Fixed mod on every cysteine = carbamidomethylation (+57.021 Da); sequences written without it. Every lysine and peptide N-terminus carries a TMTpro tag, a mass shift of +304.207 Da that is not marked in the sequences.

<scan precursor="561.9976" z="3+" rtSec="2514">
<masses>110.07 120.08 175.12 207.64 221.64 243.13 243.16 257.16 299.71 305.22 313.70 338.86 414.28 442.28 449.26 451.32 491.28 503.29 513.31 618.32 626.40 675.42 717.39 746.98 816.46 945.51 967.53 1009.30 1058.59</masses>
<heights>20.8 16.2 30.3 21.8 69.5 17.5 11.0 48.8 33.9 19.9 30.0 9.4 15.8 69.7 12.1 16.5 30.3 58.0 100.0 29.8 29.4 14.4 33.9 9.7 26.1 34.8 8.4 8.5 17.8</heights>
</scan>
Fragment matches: 175.12 (y1+); 503.29 (y4+); 618.32 (y5+); 717.39 (y6+); 816.46 (y7+); 945.51 (y8+); 1058.59 (y9+); 442.28 (b1+); 221.64 (b1++); 513.31 (b2+); 257.16 (b2++); 626.40 (b3+); 313.70 (b3++); 414.28 (a1+); 243.13 (internal LE); 110.07 (immonium H); 305.22 (cleaved tag)
Candidate sequences:
1. HAILEVVDSQLR, probability 0.99
Modifications: only the fixed ones | Calculated monoisotopic mass: 1682.9640 Da | Precursor mass error: +4.1 ppm | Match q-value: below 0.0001 | From protein: Aprataxin and PNK-like factor (Aplf, Q9D842) | Position in protein: 42-53 | Organism: Mus musculus | Neutral mass: 1682.971 Da | Order not fixed by the main ion series: S9-L11

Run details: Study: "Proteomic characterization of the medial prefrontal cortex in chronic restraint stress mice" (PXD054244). Material from Mus musculus was analysed. Sample details: material: medial prefrontal cortex. Enzyme used for proteolysis: trypsin. Tandem mass spectra were obtained on Orbitrap Fusion Lumos.